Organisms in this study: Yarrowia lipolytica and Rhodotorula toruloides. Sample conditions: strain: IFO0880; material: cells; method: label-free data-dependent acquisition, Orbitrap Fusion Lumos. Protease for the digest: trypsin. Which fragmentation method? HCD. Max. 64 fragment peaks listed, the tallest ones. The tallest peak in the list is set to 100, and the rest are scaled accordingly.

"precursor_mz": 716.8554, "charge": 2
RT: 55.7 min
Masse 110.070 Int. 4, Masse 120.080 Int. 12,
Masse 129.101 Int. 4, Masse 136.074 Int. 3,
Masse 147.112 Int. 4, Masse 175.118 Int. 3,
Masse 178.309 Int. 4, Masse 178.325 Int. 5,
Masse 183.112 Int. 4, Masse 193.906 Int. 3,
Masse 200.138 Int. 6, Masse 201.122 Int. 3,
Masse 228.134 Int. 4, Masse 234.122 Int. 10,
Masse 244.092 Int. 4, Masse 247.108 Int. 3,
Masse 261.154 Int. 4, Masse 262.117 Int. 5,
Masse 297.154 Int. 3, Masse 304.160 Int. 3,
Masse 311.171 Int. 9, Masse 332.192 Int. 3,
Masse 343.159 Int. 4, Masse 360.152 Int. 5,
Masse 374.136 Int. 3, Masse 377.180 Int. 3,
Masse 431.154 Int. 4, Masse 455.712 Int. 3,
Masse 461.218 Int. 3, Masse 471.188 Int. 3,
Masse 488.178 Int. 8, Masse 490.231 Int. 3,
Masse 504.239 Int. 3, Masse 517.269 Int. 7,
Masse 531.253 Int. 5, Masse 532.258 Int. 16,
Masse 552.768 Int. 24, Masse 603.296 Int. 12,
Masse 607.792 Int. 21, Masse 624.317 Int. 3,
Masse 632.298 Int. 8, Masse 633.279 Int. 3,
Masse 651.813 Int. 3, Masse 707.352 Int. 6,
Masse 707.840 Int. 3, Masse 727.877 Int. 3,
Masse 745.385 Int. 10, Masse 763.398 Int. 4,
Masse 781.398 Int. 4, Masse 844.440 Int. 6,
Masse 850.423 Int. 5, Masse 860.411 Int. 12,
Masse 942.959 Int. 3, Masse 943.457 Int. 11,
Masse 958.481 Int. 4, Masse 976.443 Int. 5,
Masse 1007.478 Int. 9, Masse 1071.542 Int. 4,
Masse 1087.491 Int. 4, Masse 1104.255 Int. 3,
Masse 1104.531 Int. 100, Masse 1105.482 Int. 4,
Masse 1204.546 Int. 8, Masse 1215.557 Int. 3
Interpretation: LSQPFDLDNAAGGK
Confidence: 99%
Also possible: none found
Mods: none; Calculated mass: 1431.6994 Da; Mass error: -2.2 ppm; Protein match: BY PROTMAP: gi|472581160|gb|EMS18909.1| nuclear pore complex protein Nup214 [Rhodosporidium toruloides NP11] gi|647402806|emb|CDR49007.1| RHTO0S22e01134g1_1 [Rhodosporidium toruloides] (FGENESH: predicted gene_15.166, A0A0K3CN15); Position in protein: 24-37; Order not shown by the fragments: L1-S2, N9-A10
Peak annotations: immonium F = 120.080; y1-H2O = 129.101; y1 = 147.112; b2-H2O = 183.112; b2 = 201.122; y3 = 261.154; b3-H2O = 311.171; y4 = 332.192; internal LDN = 343.159; internal PFD = 360.152; y10^2+ = 504.239; y6 = 517.269; y11^2+ = 552.768; y12-H2O^2+ = 607.792; y7 = 632.298; precursor-H2O^2+ = 707.840; y8 = 745.385; y9 = 860.411; y10 = 1007.478; y11-NH3 = 1087.491; y11 = 1104.531; y12-NH3 = 1215.557